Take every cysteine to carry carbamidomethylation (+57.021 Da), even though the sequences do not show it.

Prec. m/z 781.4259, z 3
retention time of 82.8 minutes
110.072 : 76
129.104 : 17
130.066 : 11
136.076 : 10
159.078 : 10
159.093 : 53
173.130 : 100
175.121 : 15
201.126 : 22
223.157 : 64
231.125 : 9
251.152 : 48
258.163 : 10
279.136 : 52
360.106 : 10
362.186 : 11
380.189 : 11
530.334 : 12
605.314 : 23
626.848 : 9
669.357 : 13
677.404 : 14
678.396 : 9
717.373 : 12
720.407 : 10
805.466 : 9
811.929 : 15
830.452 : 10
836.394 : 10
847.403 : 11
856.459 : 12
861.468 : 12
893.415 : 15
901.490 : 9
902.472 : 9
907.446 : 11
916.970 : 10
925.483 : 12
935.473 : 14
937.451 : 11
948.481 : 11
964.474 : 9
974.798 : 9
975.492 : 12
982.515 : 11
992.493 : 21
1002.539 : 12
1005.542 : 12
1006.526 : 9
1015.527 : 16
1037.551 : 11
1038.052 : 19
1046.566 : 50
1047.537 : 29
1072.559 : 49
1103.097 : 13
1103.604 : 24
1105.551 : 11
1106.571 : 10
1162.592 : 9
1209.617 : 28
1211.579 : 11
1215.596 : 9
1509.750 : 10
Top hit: HIEIQVLGDKHGNALWLNER
Conf.: 90%
Modified residues: none
Explained intensity: 53%
Bonds covered: 15 of 19
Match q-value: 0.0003
Order taken from the database: G8-D9, W16-E19
Ion assignments: Imm-H = 110.072, Imm-W = 159.093, y1 = 175.121, a2 = 223.157, b2 = 251.152, b3-H2O = 362.186, b3 = 380.189, y10 2+ = 605.314, b11-H2O 2+ = 626.848, y11 2+ = 669.357, y5 = 717.373, b6 = 720.407, y14 2+ = 811.929, y6 = 830.452, y15 2+ = 861.468, y7 = 901.490, y16-NH3 2+ = 916.970, y16 2+ = 925.483, b9 = 1005.542, y8 = 1015.527, y18-H2O 2+ = 1037.551, y18-NH3 2+ = 1038.052, y18 2+ = 1046.566, y9 = 1072.559, y19 2+ = 1103.097, y19 2+ isotope = 1103.604, y10 = 1209.617, y13 = 1509.750

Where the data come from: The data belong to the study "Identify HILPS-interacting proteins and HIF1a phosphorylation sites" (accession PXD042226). Taxonomy: Homo sapiens. Sample details: material: RNA pull-down eluate; treatment: bait: biotinylated antisense HILPS RNA (control). Digestion protease: trypsin. Measured on Q Exactive (HCD).